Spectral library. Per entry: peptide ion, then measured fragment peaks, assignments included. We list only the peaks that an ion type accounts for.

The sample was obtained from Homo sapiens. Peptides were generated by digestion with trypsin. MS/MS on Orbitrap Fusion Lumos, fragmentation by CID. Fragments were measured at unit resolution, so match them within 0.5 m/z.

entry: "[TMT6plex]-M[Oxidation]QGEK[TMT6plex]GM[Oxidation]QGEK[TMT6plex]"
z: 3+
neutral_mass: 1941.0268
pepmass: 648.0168
mass_to_charge: [376.30, 553.10, 562.37, 563.37, 719.79, 784.31]
h: [17, 35, 100, 38, 18, 18]
ann: ["y1+", "b6++", "y3+", "y3+ 13C", "y9++ or b9++", "b10++"]
Match probability: 0.99

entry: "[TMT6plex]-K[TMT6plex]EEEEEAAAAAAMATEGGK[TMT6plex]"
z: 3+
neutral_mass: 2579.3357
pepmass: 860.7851
mass_to_charge: [376.35, 433.33, 490.35, 619.43, 687.85, 720.51, 723.58, 759.01, 773.53, 791.50, 794.47, 830.04, 895.52, 904.45, 922.59, 931.09, 972.56, 981.54, 993.56, 994.44, 1037.11, 1046.17, 1047.60, 1064.73, 1074.60, 1103.03, 1135.65, 1445.81]
h: [15, 15, 55, 25, 12, 35, 22, 58, 14, 31, 76, 100, 48, 8, 25, 67, 12, 35, 20, 11, 48, 87, 6, 10, 42, 39, 6, 7]
ann: ["y1+", "y2+", "y3+", "y4+", "b8++", "y5+", "b9++", "b10++", "y6-H2O+", "y6+", "b11++", "b12++", "b13++", "y7-H2O+", "y7+", "b14++", "b15-H2O++", "b15++", "y8+", "y8+ 13C", "b16-H2O++", "b16++", "y9-NH3+", "y9+", "b17++", "b18++", "y10+", "b9+"]
Match probability: 0.99

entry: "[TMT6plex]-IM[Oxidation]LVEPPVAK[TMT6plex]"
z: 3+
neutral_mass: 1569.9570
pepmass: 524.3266
mass_to_charge: [322.31, 370.81, 376.35, 377.33, 416.40, 435.36, 447.38, 464.81, 513.32, 562.98, 598.38, 643.53, 702.53, 740.55, 831.57, 832.51]
h: [3, 100, 6, 1, 4, 5, 6, 5, 3, 5, 5, 5, 6, 4, 45, 5]
ann: ["y4++", "y5++", "y1+", "y1+ 13C", "b5++", "y6++", "y2+", "b6++", "b7++", "b8++", "b9++", "y4+", "b4+", "y5+", "b5+", "b5+ 13C"]
Match probability: 0.99